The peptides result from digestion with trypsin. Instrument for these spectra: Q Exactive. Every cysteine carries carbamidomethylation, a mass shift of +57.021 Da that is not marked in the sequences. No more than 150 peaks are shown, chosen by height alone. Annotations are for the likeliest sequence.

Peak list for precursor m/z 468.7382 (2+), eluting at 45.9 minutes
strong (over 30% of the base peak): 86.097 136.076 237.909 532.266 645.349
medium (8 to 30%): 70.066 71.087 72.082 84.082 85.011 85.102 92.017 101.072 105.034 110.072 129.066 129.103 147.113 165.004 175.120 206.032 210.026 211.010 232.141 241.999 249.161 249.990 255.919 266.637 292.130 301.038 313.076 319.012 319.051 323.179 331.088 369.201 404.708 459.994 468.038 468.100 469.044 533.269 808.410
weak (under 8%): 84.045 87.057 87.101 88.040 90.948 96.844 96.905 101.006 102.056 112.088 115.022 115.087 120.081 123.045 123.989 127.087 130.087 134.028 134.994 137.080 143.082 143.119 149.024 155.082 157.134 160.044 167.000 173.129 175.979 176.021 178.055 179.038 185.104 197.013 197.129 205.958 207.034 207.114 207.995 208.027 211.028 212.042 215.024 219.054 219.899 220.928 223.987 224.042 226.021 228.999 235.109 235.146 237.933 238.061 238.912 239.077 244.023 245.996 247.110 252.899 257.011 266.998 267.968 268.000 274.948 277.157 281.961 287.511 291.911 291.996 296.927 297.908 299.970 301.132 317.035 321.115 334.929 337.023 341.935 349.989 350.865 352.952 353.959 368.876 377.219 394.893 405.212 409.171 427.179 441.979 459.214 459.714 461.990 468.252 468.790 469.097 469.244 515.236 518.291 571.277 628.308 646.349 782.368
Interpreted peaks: {"175.120": "y1 +R", "232.141": "y2 +G", "369.201": "y3 +H", "532.266": "y4 +Y", "266.637": "y4++", "645.349": "y5 +I", "323.179": "y5++", "808.410": "y6 +Y", "404.708": "y6++", "129.066": "b2 +GA", "292.130": "b3 +Y", "515.236": "y4-NH3", "101.072": "a2", "207.114": "AY-CO internal", "235.109": "AY internal", "249.161": "YI-CO internal", "277.157": "YI internal", "301.132": "YH internal", "86.097": "Imm-L/I", "110.072": "Imm-H", "112.088": "Imm-R-NH3", "136.076": "Imm-Y", "87.101": "Imm-L/I 13C", "137.080": "Imm-Y 13C", "405.212": "y6++ 13C", "533.269": "y4 13C", "646.349": "y5 13C"}
Candidate: GAYIYHGR - 99%
Modified residues: none
Chemical formula: C43H61N13O11
Theoretical neutral mass: 935.4613 Da
Precursor mass error: +0.5 ppm
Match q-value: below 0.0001
Precursor neutral mass: 935.462 Da
Order not shown by the fragments: G1-A2